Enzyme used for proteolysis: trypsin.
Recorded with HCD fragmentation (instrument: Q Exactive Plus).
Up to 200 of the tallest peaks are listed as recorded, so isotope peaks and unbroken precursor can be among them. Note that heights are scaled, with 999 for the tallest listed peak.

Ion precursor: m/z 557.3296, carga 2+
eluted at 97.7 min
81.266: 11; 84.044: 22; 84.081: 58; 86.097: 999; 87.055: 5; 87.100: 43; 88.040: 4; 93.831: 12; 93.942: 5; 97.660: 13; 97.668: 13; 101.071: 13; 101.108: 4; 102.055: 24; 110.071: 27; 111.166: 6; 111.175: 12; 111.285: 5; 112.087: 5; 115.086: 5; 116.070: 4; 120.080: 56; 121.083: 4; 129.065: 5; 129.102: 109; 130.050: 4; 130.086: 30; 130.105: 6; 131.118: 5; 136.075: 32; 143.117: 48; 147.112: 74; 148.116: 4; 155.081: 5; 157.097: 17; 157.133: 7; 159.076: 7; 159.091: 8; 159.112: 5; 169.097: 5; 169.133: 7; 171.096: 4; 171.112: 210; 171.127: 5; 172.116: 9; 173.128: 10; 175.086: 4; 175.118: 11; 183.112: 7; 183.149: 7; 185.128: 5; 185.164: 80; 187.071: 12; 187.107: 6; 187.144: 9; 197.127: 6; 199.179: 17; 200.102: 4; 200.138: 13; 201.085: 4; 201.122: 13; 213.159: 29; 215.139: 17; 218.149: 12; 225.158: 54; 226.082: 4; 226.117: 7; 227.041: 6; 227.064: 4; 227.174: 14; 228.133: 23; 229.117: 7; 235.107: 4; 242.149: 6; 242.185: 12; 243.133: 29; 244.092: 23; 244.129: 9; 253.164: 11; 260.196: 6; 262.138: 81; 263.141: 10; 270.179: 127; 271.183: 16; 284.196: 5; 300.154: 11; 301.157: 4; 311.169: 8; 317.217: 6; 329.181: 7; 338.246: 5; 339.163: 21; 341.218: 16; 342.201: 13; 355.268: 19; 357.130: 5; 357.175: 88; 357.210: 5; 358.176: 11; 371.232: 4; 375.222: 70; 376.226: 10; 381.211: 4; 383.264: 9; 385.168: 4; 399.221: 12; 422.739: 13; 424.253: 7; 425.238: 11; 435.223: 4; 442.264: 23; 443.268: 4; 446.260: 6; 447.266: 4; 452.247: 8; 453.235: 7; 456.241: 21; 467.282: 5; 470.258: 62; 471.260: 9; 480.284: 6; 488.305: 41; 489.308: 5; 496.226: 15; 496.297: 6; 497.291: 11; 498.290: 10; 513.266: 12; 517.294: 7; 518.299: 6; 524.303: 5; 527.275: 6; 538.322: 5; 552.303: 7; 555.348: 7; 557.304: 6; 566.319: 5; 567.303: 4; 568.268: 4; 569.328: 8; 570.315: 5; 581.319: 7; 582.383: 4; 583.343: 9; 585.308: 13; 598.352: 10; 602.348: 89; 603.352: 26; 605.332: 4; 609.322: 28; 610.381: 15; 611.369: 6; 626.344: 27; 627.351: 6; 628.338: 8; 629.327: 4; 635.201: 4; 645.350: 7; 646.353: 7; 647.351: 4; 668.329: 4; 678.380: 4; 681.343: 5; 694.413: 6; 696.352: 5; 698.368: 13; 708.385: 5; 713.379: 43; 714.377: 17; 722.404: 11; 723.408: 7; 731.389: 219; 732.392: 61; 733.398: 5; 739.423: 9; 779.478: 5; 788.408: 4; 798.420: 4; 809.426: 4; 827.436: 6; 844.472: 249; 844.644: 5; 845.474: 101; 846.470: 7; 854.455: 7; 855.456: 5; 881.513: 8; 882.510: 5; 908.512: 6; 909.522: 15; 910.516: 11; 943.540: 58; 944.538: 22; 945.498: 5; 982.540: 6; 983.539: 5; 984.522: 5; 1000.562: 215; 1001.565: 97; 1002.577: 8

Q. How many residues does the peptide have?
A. A total of 10 residues.

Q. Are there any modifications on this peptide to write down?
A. No.

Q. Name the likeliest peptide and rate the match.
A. IGVIENLLDK
Certainty: firm

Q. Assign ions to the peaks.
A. 84.04 [E-H2O immonium]; 84.08 [K-NH3 immonium]; 86.10 [L/I immonium]; 87.06 [N immonium]; 87.10 [L/I immonium+i]; 88.04 [D immonium]; 101.11 [K immonium]; 102.06 [E immonium]; 129.10 [y1-H2O]; 130.09 [y1-NH3]; 130.11 [y1-H2O+i]; 143.12 [a2]; 147.11 [y1]; 148.12 [y1+i]; 157.10 [internal GV]; 171.11 [b2]; 172.12 [b2+i]; 185.16 [internal VI-CO]; 199.18 [internal LL-CO]; 200.14 [internal NL-CO]; 201.12 [internal LD-CO]; 213.16 [internal VI]; 215.14 [internal IE-CO]; 226.08 [internal EN-H2O]; 227.17 [internal LL]; 228.13 [internal NL]; 229.12 [internal LD]; 242.19 [a3]; 243.13 [internal IE]; 244.09 [internal EN]; 244.13 [y2-H2O]; 262.14 [y2]; 263.14 [y2+i]; 270.18 [b3]; 271.18 [b3+i]; 339.16 [internal IEN-H2O]; 341.22 [internal NLL]; 342.20 [internal VIE]; 355.27 [a4]; 357.18 [internal IEN]; 357.21 [y3-H2O]; 358.18 [internal IEN+i]; 375.22 [y3]; 376.23 [y3+i]; 383.26 [b4]; 399.22 [internal GVIE]; 422.74 [y7^2]; 456.24 [internal VIEN]; 470.26 [internal IENL]; 471.26 [internal IENL+i]; 488.31 [y4]; 489.31 [y4+i]; 598.35 [a6]; 602.35 [y5]; 603.35 [y5+i]; 609.32 [b6-NH3]; 626.34 [b6]; 627.35 [b6+i]; 713.38 [y6-H2O]; 714.38 [y6-H2O+i]; 722.40 [b7-NH3]; 723.41 [b7-NH3+i]; 731.39 [y6]; 732.39 [y6+i]; 733.40 [y6+2i]; 844.47 [y7]; 845.47 [y7+i]; 846.47 [y7+2i]; 943.54 [y8]; 944.54 [y8+i]; 1000.56 [y9]; 1001.57 [y9+i]

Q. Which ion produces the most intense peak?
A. At m/z 86.097 the ion is L/I immonium, which denotes the immonium ion of leucine or isoleucine.

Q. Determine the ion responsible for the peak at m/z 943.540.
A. m/z 943.540 represents y8, namely the last 8 residues (VIENLLDK), charge 1+.